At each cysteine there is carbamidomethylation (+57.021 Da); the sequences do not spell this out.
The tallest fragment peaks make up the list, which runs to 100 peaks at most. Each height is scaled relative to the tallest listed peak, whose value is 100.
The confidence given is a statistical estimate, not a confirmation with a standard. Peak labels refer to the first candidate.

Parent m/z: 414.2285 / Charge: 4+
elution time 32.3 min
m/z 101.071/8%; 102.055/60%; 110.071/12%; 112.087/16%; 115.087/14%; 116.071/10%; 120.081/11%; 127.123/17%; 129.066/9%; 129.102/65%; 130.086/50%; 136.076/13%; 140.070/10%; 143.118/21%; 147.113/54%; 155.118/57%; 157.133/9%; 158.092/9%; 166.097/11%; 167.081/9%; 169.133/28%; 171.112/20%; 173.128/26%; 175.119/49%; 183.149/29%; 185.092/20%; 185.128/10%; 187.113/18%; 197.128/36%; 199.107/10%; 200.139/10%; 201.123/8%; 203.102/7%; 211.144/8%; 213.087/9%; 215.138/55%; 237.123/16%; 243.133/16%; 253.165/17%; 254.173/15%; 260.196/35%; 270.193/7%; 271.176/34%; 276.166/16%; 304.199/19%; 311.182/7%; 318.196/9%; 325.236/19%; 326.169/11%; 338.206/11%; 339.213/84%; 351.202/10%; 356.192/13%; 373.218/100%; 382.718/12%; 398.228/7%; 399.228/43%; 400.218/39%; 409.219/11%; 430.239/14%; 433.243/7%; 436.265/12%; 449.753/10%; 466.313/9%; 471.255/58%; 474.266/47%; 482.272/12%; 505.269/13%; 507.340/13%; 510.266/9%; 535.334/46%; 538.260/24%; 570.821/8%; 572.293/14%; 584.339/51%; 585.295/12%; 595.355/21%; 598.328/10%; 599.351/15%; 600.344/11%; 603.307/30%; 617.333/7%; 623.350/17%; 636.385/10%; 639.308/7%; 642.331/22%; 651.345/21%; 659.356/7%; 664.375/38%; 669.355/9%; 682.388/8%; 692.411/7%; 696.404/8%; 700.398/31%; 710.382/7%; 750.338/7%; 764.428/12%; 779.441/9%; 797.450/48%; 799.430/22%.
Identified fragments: 175.119 (y(1) +R); 373.218 (y(3) +TP); 187.113 (y(3)²⁺); 799.430 (y(7)); 400.218 (y(7)²⁺); 642.331 (y(11)²⁺); 215.138 (b(2) +TL); 158.092 (y(1)-NH3); 356.192 (y(3)-NH3); 505.269 (y(9)-NH3²⁺); 197.128 (b(2)-H2O); 482.272 (b(4)-NH3); 101.071 (immonium Q); 102.055 (immonium E); 112.087 (immonium R-NH3)
First choice: TLRQELNLPSETPR (confidence 85%)
Calculated monoisotopic mass: 1652.8846 Da
Cleavages seen: 5 of 13
Protein: Chitotriosidase-1 (Chit1, Q9D7Q1)
Protein positions: 378-391
Protein's organism: Mus musculus
Observed mass: 1652.885 Da

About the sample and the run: Derived from Mus musculus. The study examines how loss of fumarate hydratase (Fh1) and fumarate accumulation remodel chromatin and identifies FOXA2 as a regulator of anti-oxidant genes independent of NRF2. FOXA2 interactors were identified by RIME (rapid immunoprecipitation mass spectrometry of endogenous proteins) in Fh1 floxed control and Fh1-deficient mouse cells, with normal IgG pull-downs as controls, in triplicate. Recorded for this sample: strain: Fh1-/- clone 1 cell line; material: cells; genotype: Fh1 knockout; time: 48 hours culture; extract: RIME immunoprecipitation, on-bead tryptic digest. The protease used was trypsin. Data were collected with HCD fragmentation on Q Exactive HF.